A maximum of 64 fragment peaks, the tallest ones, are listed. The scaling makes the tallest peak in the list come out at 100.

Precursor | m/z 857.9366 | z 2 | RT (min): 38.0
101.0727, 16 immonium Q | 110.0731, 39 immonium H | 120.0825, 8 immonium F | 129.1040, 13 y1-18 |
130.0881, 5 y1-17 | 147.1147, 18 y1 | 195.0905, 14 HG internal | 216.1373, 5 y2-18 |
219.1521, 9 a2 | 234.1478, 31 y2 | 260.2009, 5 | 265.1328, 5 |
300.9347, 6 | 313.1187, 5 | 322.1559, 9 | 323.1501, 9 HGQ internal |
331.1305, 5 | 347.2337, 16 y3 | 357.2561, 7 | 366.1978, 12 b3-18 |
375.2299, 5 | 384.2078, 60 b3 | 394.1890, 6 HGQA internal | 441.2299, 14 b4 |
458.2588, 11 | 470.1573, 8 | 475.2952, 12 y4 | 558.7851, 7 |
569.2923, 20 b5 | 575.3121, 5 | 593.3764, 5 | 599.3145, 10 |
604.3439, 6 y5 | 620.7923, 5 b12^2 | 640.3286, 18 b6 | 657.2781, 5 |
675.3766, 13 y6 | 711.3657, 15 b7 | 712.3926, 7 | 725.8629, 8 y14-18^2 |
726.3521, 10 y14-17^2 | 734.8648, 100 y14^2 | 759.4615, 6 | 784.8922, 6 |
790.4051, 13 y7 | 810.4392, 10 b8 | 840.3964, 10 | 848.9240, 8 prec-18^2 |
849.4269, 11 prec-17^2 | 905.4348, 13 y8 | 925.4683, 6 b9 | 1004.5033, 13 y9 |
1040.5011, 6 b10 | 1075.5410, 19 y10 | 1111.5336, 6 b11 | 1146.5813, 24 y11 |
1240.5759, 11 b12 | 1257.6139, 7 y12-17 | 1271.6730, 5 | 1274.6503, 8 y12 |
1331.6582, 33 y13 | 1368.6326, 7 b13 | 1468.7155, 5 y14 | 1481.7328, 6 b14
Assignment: FVHGQAAVDDAEQLSK
ID confidence: high
Runners-up: nothing close
Chemical formula: C74H115N21O26; Calculated monoisotopic mass: 1713.8322 Da; Mass error: +15.4 ppm; Explained intensity: 84%; Neutral mass: 1713.859 Da

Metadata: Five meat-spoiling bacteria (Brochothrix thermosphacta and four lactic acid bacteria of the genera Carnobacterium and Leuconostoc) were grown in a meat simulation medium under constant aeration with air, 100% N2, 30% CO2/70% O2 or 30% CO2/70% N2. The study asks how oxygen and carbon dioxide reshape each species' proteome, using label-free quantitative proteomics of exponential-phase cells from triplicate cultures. The sample: material: bacterial cells; medium: meat simulation medium; time: exponential growth phase. Enzymatic digestion was performed using trypsin. Run on Q Exactive HF-X, fragmented with HCD.